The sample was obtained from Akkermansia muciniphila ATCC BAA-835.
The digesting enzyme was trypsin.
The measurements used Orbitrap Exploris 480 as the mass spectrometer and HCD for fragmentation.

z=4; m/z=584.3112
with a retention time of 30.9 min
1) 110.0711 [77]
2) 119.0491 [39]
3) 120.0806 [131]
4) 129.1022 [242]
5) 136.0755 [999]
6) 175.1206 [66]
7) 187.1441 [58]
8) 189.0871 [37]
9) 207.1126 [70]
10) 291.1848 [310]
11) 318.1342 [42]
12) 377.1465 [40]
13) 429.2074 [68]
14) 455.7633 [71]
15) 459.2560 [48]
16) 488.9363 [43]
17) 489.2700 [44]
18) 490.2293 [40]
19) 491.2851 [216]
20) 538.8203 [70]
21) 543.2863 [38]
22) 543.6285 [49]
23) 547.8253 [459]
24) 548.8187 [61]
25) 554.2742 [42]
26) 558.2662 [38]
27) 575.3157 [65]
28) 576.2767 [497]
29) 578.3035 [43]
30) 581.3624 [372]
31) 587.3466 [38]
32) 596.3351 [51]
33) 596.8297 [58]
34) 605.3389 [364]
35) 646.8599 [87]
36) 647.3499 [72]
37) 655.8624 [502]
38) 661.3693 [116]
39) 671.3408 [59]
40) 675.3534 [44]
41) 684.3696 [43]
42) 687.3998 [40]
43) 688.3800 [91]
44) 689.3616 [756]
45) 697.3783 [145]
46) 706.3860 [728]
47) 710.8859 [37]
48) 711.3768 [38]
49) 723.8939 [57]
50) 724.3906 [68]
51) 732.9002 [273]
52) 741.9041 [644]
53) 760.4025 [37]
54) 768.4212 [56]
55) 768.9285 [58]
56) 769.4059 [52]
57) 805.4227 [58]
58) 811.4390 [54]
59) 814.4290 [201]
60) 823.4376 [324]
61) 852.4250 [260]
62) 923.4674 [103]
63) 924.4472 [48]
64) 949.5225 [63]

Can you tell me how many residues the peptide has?
Length: 21 residues.

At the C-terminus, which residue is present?
Arginine, R.

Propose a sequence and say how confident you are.
KADGGFLYATTDLATLDHRIR, very high, 99%

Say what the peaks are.
110.0711 is immonium H, 120.0806 is immonium F, 136.0755 is immonium Y, 175.1206 is y1, 291.1848 is y4(2+), 377.1465 is int DGGF, 429.2074 is b5, 455.7633 is y7(2+), 491.2851 is y8(2+), 538.8203 is y9-H2O(2+), 547.8253 is y9(2+), 554.2742 is b11-H2O(2+), 558.2662 is b6-H2O, 576.2767 is b6, 581.3624 is y4, 596.3351 is y10-H2O(2+), 596.8297 is y10-NH3(2+), 605.3389 is y10(2+), 646.8599 is y11-H2O(2+), 647.3499 is y11-NH3(2+), 655.8624 is y11(2+), 661.3693 is a7, 689.3616 is b7, 697.3783 is y12-H2O(2+), 706.3860 is y12(2+), 732.9002 is y13-H2O(2+), 741.9041 is y13(2+), 814.4290 is y14-H2O(2+), 823.4376 is y14(2+), 852.4250 is b8, 923.4674 is b9

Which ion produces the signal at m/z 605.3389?
Ion: y10(2+). m/z: 605.3389. Corresponds to the last 10 residues (DLATLDHRIR), charge 2+.

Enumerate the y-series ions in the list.
y1, y4, y7, y8, y9, y10, y11, y12, y13 and y14.

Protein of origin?
Arginine--tRNA ligase (argS, B2UPU8), residues 319 to 339.